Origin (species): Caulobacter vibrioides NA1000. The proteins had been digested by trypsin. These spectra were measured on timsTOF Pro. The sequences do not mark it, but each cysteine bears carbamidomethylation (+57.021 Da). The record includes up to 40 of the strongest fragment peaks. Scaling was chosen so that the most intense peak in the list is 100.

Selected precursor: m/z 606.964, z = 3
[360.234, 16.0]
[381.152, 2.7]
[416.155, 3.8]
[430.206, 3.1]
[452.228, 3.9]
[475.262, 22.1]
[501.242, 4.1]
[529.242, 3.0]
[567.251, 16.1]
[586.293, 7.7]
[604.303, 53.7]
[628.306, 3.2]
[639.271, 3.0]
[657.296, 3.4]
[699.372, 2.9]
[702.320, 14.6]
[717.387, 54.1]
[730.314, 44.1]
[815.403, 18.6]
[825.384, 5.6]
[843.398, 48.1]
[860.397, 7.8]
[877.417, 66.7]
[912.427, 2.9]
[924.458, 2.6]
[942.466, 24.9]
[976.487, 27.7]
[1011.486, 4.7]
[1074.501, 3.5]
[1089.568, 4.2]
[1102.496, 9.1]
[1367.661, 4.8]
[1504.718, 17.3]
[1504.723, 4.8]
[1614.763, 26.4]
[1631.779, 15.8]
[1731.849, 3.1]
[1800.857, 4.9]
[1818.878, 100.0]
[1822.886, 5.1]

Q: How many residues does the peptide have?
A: Its length is 15 residues.

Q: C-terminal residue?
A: R = arginine.

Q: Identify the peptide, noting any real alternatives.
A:
- SVQHDYIVCLEDGKR (0.99)

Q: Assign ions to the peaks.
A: 1818.878 prec, 877.417 y7, 717.387 y6, 604.303 y5, 843.398 b7, 730.314 b6, 976.487 y8, 1614.763 y13-H2O, 942.466 b8, 475.262 y4, 815.403 a7, 567.251 b5, 360.234 y3, 702.320 a6, 1102.496 b9, 860.397 y7-NH3, 586.293 y5-H2O, 825.384 b7-H2O, 1504.723 y12, 1367.661 y11, 1089.568 y9, 452.228 b4, 416.155 int. HDY, 1074.501 a9, 1731.849 y14, 430.206 y7-H2O^2, 529.242 int. HDYI, 699.372 y6-H2O, 381.152 int. QHD, 924.458 b8-H2O

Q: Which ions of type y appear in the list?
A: y3, y4, y5, y6, y7, y8, y9, y11, y12 and y14.